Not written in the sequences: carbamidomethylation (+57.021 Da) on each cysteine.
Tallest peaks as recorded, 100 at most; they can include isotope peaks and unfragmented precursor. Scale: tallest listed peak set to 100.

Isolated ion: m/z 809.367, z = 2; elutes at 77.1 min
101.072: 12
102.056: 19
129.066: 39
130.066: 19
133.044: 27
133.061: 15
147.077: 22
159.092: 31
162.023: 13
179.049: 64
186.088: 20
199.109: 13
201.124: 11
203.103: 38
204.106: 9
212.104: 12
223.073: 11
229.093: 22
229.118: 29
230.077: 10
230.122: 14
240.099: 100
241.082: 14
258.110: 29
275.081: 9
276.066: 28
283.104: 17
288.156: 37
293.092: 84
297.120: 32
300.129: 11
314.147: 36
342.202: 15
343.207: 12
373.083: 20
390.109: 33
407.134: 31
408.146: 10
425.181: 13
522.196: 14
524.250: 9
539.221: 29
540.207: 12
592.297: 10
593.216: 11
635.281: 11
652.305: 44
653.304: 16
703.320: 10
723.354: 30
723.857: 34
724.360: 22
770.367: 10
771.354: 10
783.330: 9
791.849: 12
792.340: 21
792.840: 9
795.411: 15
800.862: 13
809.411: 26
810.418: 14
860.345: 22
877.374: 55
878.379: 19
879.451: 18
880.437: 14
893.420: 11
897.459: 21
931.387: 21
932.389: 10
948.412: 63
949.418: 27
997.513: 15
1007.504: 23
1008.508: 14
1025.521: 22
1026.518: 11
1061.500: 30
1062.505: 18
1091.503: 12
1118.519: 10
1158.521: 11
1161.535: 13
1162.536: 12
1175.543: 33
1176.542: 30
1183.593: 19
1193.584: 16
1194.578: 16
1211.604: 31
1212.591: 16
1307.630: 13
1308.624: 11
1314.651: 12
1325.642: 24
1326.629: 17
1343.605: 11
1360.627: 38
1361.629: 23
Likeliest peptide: EQGQNLARQWNNC (0.99)
Measured neutral mass: 1616.719 Da
Order not shown by the fragments: E1-Q2
Peaks accounted for: imm Q = 101.072, a1 = 102.056, imm C(cam) = 133.044, imm W = 159.092, y1 = 179.049, QG internal = 186.088, NN internal = 229.093, b2-H2O = 240.099, b2-NH3 = 241.082, b2 = 258.110, y2-H2O = 275.081, y2-NH3 = 276.066, y2 = 293.092, b3-H2O = 297.120, GQN internal = 300.129, QGQ internal = 314.147, y3-NH3 = 390.109, y3 = 407.134, b4-H2O = 425.181, b5-H2O = 539.221, b5-NH3 = 540.207, y4 = 593.216, y10^2+ = 652.305, y6-NH3 = 860.345, y6 = 877.374, y6 13C = 878.379, b8-H2O = 879.451, b8-NH3 = 880.437, b8 = 897.459, y7-NH3 = 931.387, y7-NH3 13C = 932.389, y7 = 948.412, y7 13C = 949.418, b9-H2O = 1007.504, b9-H2O 13C = 1008.508, b9 = 1025.521, b9 13C = 1026.518, y8 = 1061.500, y8 13C = 1062.505, y9-NH3 = 1158.521, y9 = 1175.543, y9 13C = 1176.542, b10-H2O = 1193.584, b10-H2O 13C = 1194.578, b10 = 1211.604, b11-H2O = 1307.630, b11-H2O 13C = 1308.624, b11 = 1325.642, y11-NH3 = 1343.605, y11 = 1360.627, y11 13C = 1361.629

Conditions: Origin (species): Homo sapiens. Sample details: material: colorectal tissue, microdissected cells (FFPE); clinical group: cancer. Which fragmentation method? HCD.